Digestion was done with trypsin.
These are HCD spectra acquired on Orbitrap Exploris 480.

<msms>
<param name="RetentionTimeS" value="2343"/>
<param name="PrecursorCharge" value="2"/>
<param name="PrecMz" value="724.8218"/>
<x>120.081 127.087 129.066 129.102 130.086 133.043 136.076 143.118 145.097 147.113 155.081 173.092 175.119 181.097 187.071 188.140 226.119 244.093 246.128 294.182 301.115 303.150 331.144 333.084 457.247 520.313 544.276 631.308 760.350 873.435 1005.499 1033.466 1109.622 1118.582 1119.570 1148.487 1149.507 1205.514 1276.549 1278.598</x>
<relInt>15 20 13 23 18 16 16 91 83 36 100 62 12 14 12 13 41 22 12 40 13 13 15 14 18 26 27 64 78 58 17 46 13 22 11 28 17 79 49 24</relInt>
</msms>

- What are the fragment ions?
  y1 +K (147.113); y2 +F (294.182); y3 +Y (457.247); y4 +S (544.276); y5 +S (631.308); y6 +E (760.350); y7 +L (873.435); y8 +C(cam) (1033.466); y9 +D (1148.487); y10 +G (1205.514); y11 +A (1276.549); b2 +AT (173.092); y1-H2O (129.102); y1-NH3 (130.086); b2-H2O (155.081); b3-H2O (226.119); a2 (145.097); int. AG (129.066); int. AGD (244.093); int. GDC(cam) (333.084); imm. F (120.081); imm. C(cam) (133.043); imm. Y (136.076)

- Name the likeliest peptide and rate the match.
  {"ATAGDC(cam)LESSYFK": "firm"}

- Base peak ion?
  The peak at m/z 155.081 belongs to b2-H2O, i.e. the first 2 residues (AT), charge 1+ after loss of water.

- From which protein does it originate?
  Cyclin-dependent kinase 10 (CDK10, Q15131), residues 312 to 324.